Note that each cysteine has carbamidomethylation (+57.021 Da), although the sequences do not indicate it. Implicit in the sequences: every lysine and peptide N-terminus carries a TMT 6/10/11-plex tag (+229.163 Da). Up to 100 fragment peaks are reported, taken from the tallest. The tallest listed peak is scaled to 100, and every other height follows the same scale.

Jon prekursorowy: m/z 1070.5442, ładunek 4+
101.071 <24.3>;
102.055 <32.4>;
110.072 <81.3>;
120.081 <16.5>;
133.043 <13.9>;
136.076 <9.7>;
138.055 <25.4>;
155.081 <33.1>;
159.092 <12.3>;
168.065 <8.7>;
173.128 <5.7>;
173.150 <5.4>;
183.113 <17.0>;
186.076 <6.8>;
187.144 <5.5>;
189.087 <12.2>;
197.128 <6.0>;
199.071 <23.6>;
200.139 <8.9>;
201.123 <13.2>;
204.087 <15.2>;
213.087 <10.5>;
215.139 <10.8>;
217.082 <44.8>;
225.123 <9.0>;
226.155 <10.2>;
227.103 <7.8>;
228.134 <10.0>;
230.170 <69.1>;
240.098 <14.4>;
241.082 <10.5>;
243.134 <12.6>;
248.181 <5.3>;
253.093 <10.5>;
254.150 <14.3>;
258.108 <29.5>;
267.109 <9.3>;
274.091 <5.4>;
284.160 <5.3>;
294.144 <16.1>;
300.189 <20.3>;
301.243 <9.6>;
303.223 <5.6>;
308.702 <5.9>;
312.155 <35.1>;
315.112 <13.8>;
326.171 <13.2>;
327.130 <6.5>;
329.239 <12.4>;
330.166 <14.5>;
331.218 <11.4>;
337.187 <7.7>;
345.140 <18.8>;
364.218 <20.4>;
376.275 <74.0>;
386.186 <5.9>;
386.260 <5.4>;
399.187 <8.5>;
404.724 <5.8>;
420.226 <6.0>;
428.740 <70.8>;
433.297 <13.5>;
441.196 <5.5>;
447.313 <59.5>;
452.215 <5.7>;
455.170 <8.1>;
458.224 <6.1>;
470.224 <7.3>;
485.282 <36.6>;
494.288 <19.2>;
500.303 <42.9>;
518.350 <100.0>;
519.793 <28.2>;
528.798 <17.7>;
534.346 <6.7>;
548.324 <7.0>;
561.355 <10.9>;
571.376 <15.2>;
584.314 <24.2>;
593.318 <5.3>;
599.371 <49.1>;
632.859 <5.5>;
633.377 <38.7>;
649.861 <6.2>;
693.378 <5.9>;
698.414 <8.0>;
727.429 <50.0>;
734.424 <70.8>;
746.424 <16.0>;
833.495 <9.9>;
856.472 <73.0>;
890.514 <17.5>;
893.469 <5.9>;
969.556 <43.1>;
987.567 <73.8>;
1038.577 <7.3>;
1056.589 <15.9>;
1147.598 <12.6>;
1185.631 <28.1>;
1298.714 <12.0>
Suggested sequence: VGNVQELSELSEQVLETLHDAMHETLCPGVTDAAK
Assignment confidence: almost certain, 99%
Mods: only the fixed ones
Elemental formula: C177[13C]8H302N46[15N]2O63S2
Explained intensity: 74%
Bond coverage: 19 of 34
Protein: Collagen alpha-3(VI) chain (COL6A3, P12111)
Order taken from the database: S11-L26
Assignments:
518.350,y3
110.072,immonium H
376.275,y1
987.567,y8
856.472,b6
734.424,y5
230.170,tag ion
447.313,y2
727.429,b5
599.371,b4
217.082,internal-SE
969.556,b7
500.303,b3
633.377,y4
485.282,y8-18(2+)
312.155,internal-ELS-18
155.081,internal-PG
102.055,immonium E
258.108,internal-QE
1185.631,b9
101.071,immonium Q
199.071,internal-SE-18
494.288,y8(2+)
345.140,internal-SEQ
890.514,y7
183.113,internal-LS-18
1056.589,b8
571.376,a4
330.166,internal-ELS
240.098,internal-QE-18
254.150,internal-PGV
133.043,immonium C(cam)
315.112,internal-CPG
201.123,internal-LS
1147.598,y9
243.134,internal-EL
329.239,b1
189.087,internal-SE-28
1298.714,b10
215.139,internal-TL
253.093,internal-HD
228.134,internal-VQ
833.495,y6
301.243,a1
267.109,internal-HE
225.123,internal-EL-18
200.139,internal-VQ-28
455.170,internal-HDAM
470.224,internal-PGVTD
1038.577,b8-18
327.130,internal-SEQ-18
458.224,internal-QELS
197.128,internal-TL-18
173.128,internal-LS-28
187.144,internal-TL-28
386.260,b2

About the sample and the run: This one is from Homo sapiens. Conditions of this sample: run type: fraction series; material: corneal stroma tissue (surgical lenticule); clinical group: myopia; tmt channels: low myopia (3 pools) and high myopia (3 pools); fraction: fraction 8. The sample was digested using trypsin. Run on Q Exactive, fragmented with HCD.